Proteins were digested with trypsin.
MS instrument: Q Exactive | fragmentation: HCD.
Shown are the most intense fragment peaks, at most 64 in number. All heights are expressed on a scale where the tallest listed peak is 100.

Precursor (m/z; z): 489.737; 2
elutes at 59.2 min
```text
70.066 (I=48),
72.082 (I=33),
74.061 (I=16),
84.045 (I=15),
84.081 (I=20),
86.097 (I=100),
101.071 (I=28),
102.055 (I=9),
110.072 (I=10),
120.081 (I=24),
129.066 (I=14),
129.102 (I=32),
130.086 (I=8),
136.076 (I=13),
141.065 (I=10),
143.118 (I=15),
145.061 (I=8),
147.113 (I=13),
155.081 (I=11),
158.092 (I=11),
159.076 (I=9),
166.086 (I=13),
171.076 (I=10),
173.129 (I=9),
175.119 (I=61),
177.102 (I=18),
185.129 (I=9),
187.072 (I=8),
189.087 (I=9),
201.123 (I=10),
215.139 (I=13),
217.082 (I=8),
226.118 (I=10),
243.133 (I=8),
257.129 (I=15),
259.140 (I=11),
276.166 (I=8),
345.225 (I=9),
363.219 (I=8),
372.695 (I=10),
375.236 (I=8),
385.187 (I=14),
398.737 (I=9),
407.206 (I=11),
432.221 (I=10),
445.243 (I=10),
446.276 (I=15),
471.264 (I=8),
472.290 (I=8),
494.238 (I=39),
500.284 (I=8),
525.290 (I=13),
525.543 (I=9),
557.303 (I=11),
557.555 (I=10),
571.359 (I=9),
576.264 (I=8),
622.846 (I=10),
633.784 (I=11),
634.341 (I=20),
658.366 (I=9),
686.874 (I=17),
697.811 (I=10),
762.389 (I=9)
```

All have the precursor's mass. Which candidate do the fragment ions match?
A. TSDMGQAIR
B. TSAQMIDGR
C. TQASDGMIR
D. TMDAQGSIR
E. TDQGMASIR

TDQGMASIR, candidate E. Matched b and y fragment ions: 2 for A, 2 for B, 1 for C, 2 for D and 6 for E.

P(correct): 98%
Matched peaks: a1+ at 74.061; imm. Q-NH3 at 84.045; imm. L/I at 86.097; imm. Q at 101.071; y1-NH3+ at 158.092; y1+ at 175.119; a2+ at 189.087; b2+ at 217.082; y7-H2O++ at 372.695; y3+ at 375.236; y4+ at 446.276; y6+ at 634.341; y7+ at 762.389